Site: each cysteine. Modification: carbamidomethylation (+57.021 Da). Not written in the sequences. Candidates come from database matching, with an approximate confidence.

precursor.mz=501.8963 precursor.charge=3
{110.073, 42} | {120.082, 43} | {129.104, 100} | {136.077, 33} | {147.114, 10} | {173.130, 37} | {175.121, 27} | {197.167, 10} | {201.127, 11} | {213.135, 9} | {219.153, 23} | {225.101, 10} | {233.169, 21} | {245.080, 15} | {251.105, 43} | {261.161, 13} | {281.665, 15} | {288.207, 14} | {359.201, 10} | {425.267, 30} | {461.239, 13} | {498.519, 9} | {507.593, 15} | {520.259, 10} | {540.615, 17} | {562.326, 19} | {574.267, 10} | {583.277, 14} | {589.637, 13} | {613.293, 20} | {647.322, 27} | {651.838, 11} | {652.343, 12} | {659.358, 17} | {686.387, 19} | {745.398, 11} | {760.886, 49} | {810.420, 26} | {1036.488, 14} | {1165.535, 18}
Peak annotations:
175.121 → y1 +R
745.398 → y6
520.259 → y8 2+ +YM
613.293 → y10 2+ +GE
251.105 → a2
136.077 → immonium Y
ID: DYGEYMDKNNVR
Assignment confidence: 65%
Precursor neutral mass: 1502.667 Da

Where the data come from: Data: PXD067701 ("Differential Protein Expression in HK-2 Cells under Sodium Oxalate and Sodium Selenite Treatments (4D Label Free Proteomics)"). Species: Homo sapiens. Sample conditions: strain: HK-2; material: cells. The proteins underwent trypsin digestion. Instrument: Q Exactive; fragmentation: HCD.